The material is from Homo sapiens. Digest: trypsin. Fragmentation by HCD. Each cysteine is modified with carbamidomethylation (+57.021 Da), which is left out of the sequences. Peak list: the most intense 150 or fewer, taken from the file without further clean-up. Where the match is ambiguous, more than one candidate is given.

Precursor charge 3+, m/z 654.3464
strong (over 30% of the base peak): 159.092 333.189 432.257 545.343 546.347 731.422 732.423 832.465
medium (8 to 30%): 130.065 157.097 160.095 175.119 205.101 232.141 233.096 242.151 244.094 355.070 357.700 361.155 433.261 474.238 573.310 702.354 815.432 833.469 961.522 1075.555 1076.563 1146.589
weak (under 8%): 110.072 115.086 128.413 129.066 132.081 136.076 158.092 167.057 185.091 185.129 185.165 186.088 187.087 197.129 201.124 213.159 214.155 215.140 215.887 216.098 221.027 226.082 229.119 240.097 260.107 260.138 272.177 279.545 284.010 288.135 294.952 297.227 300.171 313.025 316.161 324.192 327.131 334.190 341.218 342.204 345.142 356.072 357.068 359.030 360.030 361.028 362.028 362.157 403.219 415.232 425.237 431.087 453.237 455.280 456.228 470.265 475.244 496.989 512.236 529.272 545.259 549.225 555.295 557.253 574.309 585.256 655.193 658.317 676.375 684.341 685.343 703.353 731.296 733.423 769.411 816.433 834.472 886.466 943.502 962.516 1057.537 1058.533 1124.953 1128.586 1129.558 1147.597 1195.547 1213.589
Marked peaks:
175.119 y1
232.141 y2
333.189 y3
432.257 y4
545.343 y5
731.422 y6
832.465 y7
1075.555 y9
1146.589 y10
233.096 b2
361.155 b3
474.238 b4
573.310 b5
702.354 b6
815.432 b7
886.466 b8
1129.558 b10
158.092 y1-NH3
316.161 y3-NH3
415.232 y4-NH3
357.700 y6-NH3++
943.502 y8-H2O
1057.537 y9-H2O
1058.533 y9-NH3
529.272 y9-H2O++
1128.586 y10-H2O
456.228 b4-H2O
555.295 b5-H2O
684.341 b6-H2O
1213.589 b11-NH3
205.101 a2
185.129 internal LA
185.165 internal LV-CO
186.088 internal AN
201.124 internal VT
213.159 internal LV
214.155 internal QL-CO
216.098 internal NE-CO
226.082 internal NE-H2O
229.119 internal VE
242.151 internal QL
244.094 internal NE
260.107 internal MQ
260.138 internal TW-CO
272.177 internal WL-CO
288.135 internal TW
300.171 internal WL
324.192 internal LVE-H2O
327.131 internal NET-H2O
341.218 internal QLV
342.204 internal LVE
345.142 internal NET
470.265 internal QLVE
159.092 immonium W
160.095 immonium W isotope
334.190 y3 isotope
362.157 b3 isotope
433.261 y4 isotope
475.244 b4 isotope
546.347 y5 isotope
574.309 b5 isotope
703.353 b6 isotope
732.423 y6 isotope
733.423 y6 2nd isotope
816.433 b7 isotope
833.469 y7 isotope
834.472 y7 2nd isotope
1076.563 y9 isotope
1147.597 y10 isotope
Candidate: TMQLVELANETWLVTGR
Assignment confidence: 99%
PTMs: none
Formula: C86H141N23O27S
Calculated mass: 1960.0088 Da
Precursor mass error: +4.4 ppm
Backbone bonds with an ion: 14 of 16
Protein's organism: Homo sapiens
Neutral mass: 1960.017 Da